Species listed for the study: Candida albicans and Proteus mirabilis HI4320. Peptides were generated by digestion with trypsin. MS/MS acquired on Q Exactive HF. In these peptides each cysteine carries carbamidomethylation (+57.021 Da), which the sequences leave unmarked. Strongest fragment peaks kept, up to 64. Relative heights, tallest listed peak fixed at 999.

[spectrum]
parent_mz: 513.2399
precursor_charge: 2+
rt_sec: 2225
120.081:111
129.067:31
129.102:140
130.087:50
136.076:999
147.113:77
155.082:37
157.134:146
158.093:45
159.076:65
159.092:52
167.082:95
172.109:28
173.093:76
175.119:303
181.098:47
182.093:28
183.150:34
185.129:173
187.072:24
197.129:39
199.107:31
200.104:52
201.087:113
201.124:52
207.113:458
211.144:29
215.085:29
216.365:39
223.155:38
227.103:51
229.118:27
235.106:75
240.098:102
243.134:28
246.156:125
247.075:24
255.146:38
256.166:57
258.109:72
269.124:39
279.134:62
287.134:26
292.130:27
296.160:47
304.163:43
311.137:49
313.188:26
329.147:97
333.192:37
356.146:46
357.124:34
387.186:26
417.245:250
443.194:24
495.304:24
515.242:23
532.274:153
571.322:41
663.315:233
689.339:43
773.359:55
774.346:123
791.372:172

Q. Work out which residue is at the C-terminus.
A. It is arginine (R).

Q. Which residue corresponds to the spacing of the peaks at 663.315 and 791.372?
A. A difference of 128.057 is observed; it matches glutamine (Q), residue mass 128.059.

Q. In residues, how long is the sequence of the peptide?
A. Length: 8 residues.

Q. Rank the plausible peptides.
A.
  AYQMDLER, probability 99%

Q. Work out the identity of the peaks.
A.
- immonium Y, 136.08
- y1-NH3, 158.09
- y1, 175.12
- internal-DL-CO, 201.12
- a2, 207.11
- internal-DL, 229.12
- b2, 235.11
- internal-LE, 243.13
- internal-MD, 247.08
- y2-NH3, 287.13
- internal-YQ, 292.13
- y2, 304.16
- y6-H2O(2+), 387.19
- y3, 417.25
- y4-NH3, 515.24
- y4, 532.27
- y5, 663.32
- y6-H2O, 773.36
- y6-NH3, 774.35
- y6, 791.37

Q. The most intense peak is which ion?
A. The signal at m/z 136.076 is annotated immonium Y: the immonium ion of tyrosine.

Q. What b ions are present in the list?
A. b2.